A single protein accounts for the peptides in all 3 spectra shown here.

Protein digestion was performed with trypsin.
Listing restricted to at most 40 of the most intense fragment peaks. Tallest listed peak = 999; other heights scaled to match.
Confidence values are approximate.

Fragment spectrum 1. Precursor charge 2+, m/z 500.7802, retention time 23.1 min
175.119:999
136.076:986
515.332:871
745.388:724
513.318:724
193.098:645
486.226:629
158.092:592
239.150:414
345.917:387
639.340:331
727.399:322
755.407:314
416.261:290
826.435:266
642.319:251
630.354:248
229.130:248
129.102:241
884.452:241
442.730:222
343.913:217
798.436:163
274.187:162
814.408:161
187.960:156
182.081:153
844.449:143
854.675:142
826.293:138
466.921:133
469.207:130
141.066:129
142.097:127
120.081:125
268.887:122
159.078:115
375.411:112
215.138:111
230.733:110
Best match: VRDDVGLAR [99%]
Ion assignments:
158.092 y1-NH3+
175.119 y1+
229.130 y2-NH3+
239.150 b2-NH3+
416.261 y4+
442.730 y8-NH3++
469.207 b4-NH3+
486.226 b4+
515.332 y5+
630.354 y6+
642.319 b6+
745.388 y7+
755.407 b7+
826.435 b8+
884.452 y8-NH3+

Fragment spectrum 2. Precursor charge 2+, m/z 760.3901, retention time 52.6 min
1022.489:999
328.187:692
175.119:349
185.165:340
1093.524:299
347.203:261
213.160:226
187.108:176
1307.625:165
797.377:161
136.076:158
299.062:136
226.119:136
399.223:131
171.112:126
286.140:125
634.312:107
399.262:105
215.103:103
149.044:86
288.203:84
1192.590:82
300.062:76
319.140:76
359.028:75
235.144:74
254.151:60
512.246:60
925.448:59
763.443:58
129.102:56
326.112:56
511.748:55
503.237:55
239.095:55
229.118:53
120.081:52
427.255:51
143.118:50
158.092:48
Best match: VLDVAPQYTADTAR [99%]
Ion assignments:
136.076 Imm-Y
143.118 int(VA-CO)
158.092 y1-NH3+
171.112 int(VA)
175.119 y1+
185.165 a2+
187.108 int(DV-CO)
213.160 b2+
215.103 int(DV)
226.119 int(PQ)
229.118 int(LD)
286.140 int(DVA)
328.187 b3+
347.203 y3+
399.223 int(LDVA)
399.262 a4+
427.255 b4+
503.237 y9-NH3++
511.748 y9++
512.246 y9++ iso1
634.312 y6+
797.377 y7+
1022.489 y9+
1093.524 y10+
1192.590 y11+
1307.625 y12+

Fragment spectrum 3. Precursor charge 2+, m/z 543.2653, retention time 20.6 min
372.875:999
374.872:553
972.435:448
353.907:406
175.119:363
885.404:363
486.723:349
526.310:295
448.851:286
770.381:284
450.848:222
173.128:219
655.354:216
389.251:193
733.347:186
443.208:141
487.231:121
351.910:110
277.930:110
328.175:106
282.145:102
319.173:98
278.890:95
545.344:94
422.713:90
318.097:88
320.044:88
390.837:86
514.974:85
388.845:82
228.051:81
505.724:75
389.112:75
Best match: LSDDEHTLR [99%]
Ion assignments:
173.128 a2+
175.119 y1+
319.173 y5-H2O++
389.251 y3+
443.208 y7++
486.723 y8++
526.310 y4+
655.354 y5+
770.381 y6+
885.404 y7+
972.435 y8+

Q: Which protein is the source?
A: Uncharacterized protein (PTSG_01927, F2TZC9, Salpingoeca rosetta).